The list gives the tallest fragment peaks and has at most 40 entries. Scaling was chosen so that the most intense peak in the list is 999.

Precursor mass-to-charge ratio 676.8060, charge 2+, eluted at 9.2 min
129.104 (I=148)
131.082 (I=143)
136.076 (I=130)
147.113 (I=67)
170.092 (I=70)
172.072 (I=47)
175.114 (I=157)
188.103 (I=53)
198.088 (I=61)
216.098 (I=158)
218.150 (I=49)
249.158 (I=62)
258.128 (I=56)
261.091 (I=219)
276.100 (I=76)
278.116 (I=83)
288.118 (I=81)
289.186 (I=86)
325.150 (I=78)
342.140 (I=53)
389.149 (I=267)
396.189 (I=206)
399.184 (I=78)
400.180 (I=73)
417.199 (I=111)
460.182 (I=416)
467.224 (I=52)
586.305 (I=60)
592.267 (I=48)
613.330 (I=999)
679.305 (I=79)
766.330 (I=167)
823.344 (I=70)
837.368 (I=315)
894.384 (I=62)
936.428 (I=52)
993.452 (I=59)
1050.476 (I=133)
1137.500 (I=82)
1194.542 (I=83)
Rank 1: [Carbamidomethyl]-TGSGGVASSSESNR - fair, 80%; alternatively another sequence or form - speculative, 20%
Observed mass: 1351.597 Da
Ions assigned:
a1	131.082
a2	188.103
b2-H2O	198.088
b2	216.098
b4-H2O	342.140
y5	592.267
y6	679.305
y7	766.330
y8	837.368
y9	936.428
y10	993.452
y11	1050.476
y12	1137.500
y13	1194.542

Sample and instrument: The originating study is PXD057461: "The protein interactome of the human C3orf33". The sample analysed here came from Homo sapiens. The sample: strain: U2OS; material: cells; genotype: stable expression of 3xFlag-tagged C3orf33; treatment: anti-Flag affinity purification; medium: DMEM high glucose with 10% FBS; extract: anti-Flag bead eluate (3xFlag peptide competition). Protease used: trypsin. The instrument in this experiment was Q Exactive.